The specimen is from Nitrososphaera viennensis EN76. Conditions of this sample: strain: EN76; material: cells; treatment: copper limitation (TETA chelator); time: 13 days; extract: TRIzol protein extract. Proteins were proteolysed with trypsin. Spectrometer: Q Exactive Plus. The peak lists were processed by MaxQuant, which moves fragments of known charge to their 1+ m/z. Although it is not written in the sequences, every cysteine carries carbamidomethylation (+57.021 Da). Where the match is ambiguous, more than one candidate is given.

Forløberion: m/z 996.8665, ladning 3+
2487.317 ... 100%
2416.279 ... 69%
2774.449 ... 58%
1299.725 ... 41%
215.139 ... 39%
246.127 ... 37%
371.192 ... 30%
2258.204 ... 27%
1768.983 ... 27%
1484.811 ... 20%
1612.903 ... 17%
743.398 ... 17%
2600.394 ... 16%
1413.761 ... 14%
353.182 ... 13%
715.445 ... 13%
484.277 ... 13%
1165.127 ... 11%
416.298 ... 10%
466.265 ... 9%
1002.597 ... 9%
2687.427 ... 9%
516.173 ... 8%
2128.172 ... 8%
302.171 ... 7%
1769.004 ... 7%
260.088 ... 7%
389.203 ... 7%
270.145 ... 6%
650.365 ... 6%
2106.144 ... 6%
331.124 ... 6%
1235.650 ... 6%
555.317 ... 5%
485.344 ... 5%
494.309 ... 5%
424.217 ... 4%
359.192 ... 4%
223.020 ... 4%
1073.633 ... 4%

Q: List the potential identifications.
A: TLSSIASAMNMIGVKANPEATSVALDRLK
P(correct): 99%
Close rivals: n/a

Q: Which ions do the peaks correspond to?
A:
b2 215.139
b3 302.171
SSIA internal 359.192
b4-H2O 371.192
b4 389.203
y3 416.298
b5-H2O 484.277
b6-H2O 555.317
y12++ 650.365
y6 715.445
y9 1002.597
y10 1073.633
y22++ 1165.127
y24-NH3++ 1235.650
y12 1299.725
y13 1413.761
y14 1484.811
y15 1612.903
y17 1768.983
y21 2258.204
y23 2416.279
y24 2487.317
y25 2600.394
y26 2687.427
y27 2774.449

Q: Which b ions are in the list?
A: b2, b3 and b4.

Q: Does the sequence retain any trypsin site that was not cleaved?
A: Missed after K15 and R27; count 2.

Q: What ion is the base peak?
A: m/z 2487.317 is due to y24, that is, the last 24 residues (ASAMNMIGVKANPEATSVALDRLK), charge 1+.